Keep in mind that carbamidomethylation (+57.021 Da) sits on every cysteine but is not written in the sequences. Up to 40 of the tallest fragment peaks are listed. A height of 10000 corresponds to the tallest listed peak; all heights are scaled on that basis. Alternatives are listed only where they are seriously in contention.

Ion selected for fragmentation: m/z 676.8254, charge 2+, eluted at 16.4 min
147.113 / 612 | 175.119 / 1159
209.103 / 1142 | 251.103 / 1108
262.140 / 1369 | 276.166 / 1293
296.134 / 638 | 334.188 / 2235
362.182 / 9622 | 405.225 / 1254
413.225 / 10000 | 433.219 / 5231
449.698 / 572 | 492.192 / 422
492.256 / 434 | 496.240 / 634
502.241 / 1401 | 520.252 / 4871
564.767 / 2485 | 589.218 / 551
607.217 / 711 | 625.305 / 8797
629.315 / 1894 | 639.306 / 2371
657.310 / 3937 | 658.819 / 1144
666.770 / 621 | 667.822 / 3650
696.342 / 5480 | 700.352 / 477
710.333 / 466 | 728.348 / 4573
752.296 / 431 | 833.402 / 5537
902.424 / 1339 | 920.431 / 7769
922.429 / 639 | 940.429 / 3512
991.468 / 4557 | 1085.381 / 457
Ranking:
1. (pyro)-QLHASHAPDHTR (confidence 99%)
Modifications: cyclisation to pyroglutamate on the N-terminus; Elemental formula: C57H85N21O18; Error: -1.4 ppm; Matched intensity: 92%; Cleavages seen: 9 of 11; Species: Homo sapiens; Order not shown by the fragments: Q1-L2, P8-D9
Fragment assignments:
147.113 / 612 [unknown] | 175.119 / 1159 [y1]
209.103 / 1142 [int. HA] | 251.103 / 1108 [unknown]
262.140 / 1369 [unknown] | 276.166 / 1293 [y2]
296.134 / 638 [int. HAS] | 334.188 / 2235 [a3]
362.182 / 9622 [b3] | 405.225 / 1254 [a4]
413.225 / 10000 [y3] | 433.219 / 5231 [b4]
449.698 / 572 [unknown] | 492.192 / 422 [unknown]
492.256 / 434 [a5] | 496.240 / 634 [y9^2]
502.241 / 1401 [b5-18] | 520.252 / 4871 [b5]
564.767 / 2485 [y10^2] | 589.218 / 551 [unknown]
607.217 / 711 [unknown] | 625.305 / 8797 [y5]
629.315 / 1894 [a6] | 639.306 / 2371 [b6-18]
657.310 / 3937 [b6] | 658.819 / 1144 [unknown]
666.770 / 621 [unknown] | 667.822 / 3650 [parent-18^2]
696.342 / 5480 [y6] | 700.352 / 477 [a7]
710.333 / 466 [b7-18] | 728.348 / 4573 [b7]
752.296 / 431 [unknown] | 833.402 / 5537 [y7]
902.424 / 1339 [y8-18] | 920.431 / 7769 [y8]
922.429 / 639 [unknown] | 940.429 / 3512 [b9]
991.468 / 4557 [y9] | 1085.381 / 457 [unknown]

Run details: The sample was prepared from Homo sapiens. Experimental condition: strain: HEK293T; material: virus-like particles; genotype: GAG-A20 (TNFAIP3) bait; treatment: TNF stimulation. Proteolytic enzyme: trypsin. The experiment used HCD for fragmentation.